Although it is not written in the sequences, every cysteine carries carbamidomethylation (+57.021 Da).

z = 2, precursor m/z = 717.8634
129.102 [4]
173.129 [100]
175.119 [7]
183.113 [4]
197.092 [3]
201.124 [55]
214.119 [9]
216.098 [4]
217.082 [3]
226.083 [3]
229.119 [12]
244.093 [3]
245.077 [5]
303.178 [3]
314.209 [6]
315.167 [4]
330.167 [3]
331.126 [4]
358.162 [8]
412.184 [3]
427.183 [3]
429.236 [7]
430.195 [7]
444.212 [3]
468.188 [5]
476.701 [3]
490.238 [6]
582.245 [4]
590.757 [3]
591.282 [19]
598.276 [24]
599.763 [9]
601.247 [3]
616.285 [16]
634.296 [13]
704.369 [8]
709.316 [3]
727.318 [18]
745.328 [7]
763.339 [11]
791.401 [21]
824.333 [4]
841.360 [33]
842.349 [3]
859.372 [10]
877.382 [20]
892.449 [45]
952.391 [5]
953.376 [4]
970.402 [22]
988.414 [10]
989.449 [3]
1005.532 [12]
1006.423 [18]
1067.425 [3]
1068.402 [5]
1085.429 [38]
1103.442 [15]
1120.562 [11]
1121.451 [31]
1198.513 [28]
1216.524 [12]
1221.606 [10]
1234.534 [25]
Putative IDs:
1. VNTDITSITSNGGR (almost certain)
PTMs: none; Chemical formula: C57H99N19O24; Theoretical neutral mass: 1433.7110 Da; Precursor mass error: +0.8 ppm; Matched intensity: 22%; Neutral mass: 1433.712 Da
Matched peaks:
m/z 175.119: y1
m/z 197.092: b2-NH3
m/z 214.119: b2
m/z 315.167: b3
m/z 330.167: internal-TDI
m/z 331.126: internal-NTD
m/z 412.184: b4-H2O
m/z 430.195: b4
m/z 444.212: internal-NTDI
m/z 490.238: y5
m/z 591.282: y6
m/z 704.369: y7
m/z 791.401: y8
m/z 892.449: y9
m/z 1005.532: y10
m/z 1120.562: y11
m/z 1221.606: y12

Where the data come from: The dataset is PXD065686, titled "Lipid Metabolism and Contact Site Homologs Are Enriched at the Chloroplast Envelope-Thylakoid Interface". Source species: Lathyrus oleraceus. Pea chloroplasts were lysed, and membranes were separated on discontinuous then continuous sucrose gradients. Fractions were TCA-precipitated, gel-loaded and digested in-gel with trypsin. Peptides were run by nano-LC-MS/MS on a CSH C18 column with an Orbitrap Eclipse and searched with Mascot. Sample details: material: chloroplast membrane fraction; extract: sucrose gradient membrane fraction, in-gel tryptic digest. Proteins were cut into peptides with trypsin. MS instrument: Orbitrap Eclipse.